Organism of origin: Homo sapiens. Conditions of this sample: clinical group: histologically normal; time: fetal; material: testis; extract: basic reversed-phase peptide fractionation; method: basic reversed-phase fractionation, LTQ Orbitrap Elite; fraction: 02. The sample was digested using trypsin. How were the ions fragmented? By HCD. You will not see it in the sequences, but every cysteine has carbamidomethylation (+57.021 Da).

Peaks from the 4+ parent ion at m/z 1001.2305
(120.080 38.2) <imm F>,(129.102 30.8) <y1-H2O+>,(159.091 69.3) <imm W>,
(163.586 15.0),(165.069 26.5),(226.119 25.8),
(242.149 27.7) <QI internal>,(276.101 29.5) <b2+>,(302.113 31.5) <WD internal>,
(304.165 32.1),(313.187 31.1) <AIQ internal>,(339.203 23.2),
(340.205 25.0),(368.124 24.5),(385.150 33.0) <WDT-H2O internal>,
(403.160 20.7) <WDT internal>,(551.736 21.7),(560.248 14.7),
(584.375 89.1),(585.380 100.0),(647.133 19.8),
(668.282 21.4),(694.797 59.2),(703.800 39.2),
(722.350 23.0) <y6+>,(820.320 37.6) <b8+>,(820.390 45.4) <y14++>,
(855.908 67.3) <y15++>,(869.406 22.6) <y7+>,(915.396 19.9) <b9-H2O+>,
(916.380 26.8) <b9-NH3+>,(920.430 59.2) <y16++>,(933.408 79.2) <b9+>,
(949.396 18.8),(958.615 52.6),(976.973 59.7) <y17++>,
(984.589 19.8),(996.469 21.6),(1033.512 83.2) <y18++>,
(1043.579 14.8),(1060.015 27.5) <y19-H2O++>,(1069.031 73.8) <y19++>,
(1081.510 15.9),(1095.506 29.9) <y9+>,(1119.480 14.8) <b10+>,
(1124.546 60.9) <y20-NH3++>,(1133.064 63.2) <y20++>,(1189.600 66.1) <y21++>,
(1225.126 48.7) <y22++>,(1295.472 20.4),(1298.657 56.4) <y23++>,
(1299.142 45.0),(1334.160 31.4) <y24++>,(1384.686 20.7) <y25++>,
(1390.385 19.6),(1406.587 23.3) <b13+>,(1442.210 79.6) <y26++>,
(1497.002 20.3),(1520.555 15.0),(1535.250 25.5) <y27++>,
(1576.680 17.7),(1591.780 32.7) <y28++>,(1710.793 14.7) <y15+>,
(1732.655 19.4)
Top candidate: M[Oxidation]QGTNGSQIWDTAFAIQALLEAGGHHRPEFSSCLQK, 99%
Modified residues: oxidation on M1 | Formula: C173H265N51O55S2 | Calculated monoisotopic mass: 4000.8949 Da | Species: Homo sapiens | Observed mass: 4000.893 Da